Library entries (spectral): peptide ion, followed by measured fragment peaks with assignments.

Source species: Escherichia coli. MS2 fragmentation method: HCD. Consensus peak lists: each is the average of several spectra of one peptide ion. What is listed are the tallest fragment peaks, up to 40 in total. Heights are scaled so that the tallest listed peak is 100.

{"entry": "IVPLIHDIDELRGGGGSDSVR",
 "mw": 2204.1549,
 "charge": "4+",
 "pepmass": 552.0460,
 "mz_values": [171.113, 175.119, 183.149, 185.165, 197.129, 199.180, 201.123, 211.144, 213.160, 242.150, 251.150, 253.093, 288.661, 324.228, 361.219, 461.288, 499.008, 499.257, 530.779, 557.268, 576.316, 587.352, 594.963, 595.299, 619.370, 632.657, 652.813, 665.008, 691.398, 709.355, 766.868, 789.473, 791.355, 816.903, 826.886, 835.398, 860.517, 861.512, 891.940, 948.482],
 "intensity_values": [6, 19, 40, 72, 7, 5, 6, 50, 21, 9, 9, 8, 9, 8, 26, 6, 11, 10, 30, 55, 11, 6, 22, 46, 5, 13, 33, 66, 6, 41, 75, 10, 9, 5, 6, 100, 10, 12, 46, 12],
 "ann": ["", "y1", "int. PL-28", "a2", "int. VP", "", "", "int. PL", "b2", "", "int. IH", "int. HD", "", "int. PLI", "y3", "int. PLIH", "y19(4+)", "y19(4+) iso1", "y11(2+)", "y16(3+)", "int. PLIHD", "", "y17(3+)", "y12(2+)", "", "y18(3+)", "y13(2+)", "y19(3+)", "", "y14(2+)", "y15(2+)", "", "", "", "y16-17(2+)", "y16(2+)", "", "", "y17(2+)", "y18(2+)"]}
How sure: 99%